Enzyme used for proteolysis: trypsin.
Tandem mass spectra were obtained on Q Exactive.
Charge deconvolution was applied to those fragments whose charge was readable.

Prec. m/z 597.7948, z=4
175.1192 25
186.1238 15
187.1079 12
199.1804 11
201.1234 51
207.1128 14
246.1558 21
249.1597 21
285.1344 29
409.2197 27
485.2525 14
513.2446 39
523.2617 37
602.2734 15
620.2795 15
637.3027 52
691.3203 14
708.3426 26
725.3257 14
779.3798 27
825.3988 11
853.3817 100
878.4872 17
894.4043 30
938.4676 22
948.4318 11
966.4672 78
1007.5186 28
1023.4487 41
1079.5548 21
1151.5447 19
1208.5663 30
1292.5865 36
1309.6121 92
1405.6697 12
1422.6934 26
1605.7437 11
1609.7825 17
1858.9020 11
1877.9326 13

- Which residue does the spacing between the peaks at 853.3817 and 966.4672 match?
  The gap is 113.0855, which matches leucine or isoleucine (L/I), residue mass 113.0841.

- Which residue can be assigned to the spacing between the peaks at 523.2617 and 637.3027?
  They sit 114.0410 apart, and that matches asparagine (N) (residue mass 114.0429).

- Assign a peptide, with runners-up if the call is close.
    DLFHPDQLITGKEDAANNYAR (confidence 99%)

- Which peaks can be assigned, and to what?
  175.1192 y1; 186.1238 GK internal; 201.1234 a2; 246.1558 y2; 285.1344 FH internal; 409.2197 y3; 485.2525 a4; 513.2446 b4; 523.2617 y4; 620.2795 y5-NH3; 637.3027 y5; 691.3203 y6-NH3; 708.3426 y6; 725.3257 b6; 779.3798 y7; 853.3817 b7; 894.4043 y8; 938.4676 y17(2+); 966.4672 b8; 1023.4487 y9; 1079.5548 b9; 1151.5447 y10; 1208.5663 y11; 1292.5865 y12-NH3; 1309.6121 y12; 1405.6697 y13-NH3; 1422.6934 y13; 1609.7825 b14; 1858.9020 y17-NH3